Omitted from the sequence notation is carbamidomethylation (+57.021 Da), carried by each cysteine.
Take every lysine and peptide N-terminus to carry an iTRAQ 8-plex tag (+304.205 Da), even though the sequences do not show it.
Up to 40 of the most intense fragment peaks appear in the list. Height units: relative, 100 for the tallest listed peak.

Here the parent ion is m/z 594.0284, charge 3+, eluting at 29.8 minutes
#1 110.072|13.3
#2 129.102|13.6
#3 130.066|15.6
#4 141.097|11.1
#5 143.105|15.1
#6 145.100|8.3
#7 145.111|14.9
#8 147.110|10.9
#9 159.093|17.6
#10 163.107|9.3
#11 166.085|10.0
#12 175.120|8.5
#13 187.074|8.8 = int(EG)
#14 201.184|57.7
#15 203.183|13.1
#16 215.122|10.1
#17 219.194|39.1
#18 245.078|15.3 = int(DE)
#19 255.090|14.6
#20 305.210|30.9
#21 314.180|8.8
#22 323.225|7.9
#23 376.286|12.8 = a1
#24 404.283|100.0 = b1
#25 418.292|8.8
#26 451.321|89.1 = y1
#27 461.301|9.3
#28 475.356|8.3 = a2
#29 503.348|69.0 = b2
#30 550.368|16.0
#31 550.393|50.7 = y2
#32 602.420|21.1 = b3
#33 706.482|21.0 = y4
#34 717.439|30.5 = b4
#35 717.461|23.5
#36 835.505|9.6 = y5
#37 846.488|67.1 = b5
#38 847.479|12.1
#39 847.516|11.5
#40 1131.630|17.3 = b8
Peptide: VVVDEVEGVVK
Confidence: confident
Not ruled out: n/a
Mods: only the fixed ones
Share of listed intensity explained: 56%
Protein match: Glycosyltransferase (Ahy_B10g105720, A0A444X8N1)
Residues: 403-413
Organism: Arachis hypogaea

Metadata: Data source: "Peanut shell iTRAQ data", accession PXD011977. Organism: Arachis hypogaea. Recorded for this sample: run type: fraction series; material: shell; extract: high-pH reversed-phase peptide fraction; itraq channels: mixed treatment conditions. Digested with trypsin. Spectra from TripleTOF 5600.